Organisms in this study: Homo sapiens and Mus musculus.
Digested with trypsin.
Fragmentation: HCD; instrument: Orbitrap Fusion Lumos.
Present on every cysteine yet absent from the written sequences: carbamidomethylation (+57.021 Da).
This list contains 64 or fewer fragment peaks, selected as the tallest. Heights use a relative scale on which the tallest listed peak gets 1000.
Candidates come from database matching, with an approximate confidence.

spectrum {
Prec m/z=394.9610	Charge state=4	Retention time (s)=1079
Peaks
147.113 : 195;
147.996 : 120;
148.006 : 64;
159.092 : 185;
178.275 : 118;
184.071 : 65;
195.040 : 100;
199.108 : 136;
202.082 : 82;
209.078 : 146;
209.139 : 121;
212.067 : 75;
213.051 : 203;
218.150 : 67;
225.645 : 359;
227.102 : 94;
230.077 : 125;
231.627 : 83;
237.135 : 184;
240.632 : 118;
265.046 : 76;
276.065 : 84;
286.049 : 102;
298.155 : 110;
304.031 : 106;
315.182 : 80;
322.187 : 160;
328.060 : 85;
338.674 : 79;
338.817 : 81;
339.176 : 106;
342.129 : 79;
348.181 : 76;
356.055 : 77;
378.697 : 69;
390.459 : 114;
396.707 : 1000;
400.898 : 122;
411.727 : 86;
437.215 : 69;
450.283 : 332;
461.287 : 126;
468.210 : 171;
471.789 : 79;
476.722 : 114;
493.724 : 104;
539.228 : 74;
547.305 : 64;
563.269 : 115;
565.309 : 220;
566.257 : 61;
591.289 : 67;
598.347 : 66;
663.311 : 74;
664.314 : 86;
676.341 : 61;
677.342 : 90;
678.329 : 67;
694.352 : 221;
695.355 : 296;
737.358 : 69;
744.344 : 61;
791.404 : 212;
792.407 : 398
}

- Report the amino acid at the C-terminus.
  K, lysine.

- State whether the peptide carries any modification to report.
  Nope.

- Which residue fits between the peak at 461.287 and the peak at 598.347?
  The distance between the peaks is 137.060, which fits the residue mass of histidine (H), 137.059.

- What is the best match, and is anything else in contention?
  HVKDEQIEHWKK
Est. probability: 99%

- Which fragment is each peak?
  y1 = 147.11; y3 = 461.29; y4 = 598.35; b2 = 237.14; b4²⁺ = 240.63; b6 = 737.36; b4-H2O²⁺ = 231.63; b5-H2O = 591.29; a2 = 209.14; p-H2O⁴⁺ = 390.46; imm(W) = 159.09
Probably mixed in: NDCPEDFRK [z=3] - b2 = 230.08; y3 = 450.28; y4 = 565.31; y5 = 694.35; y6 = 791.40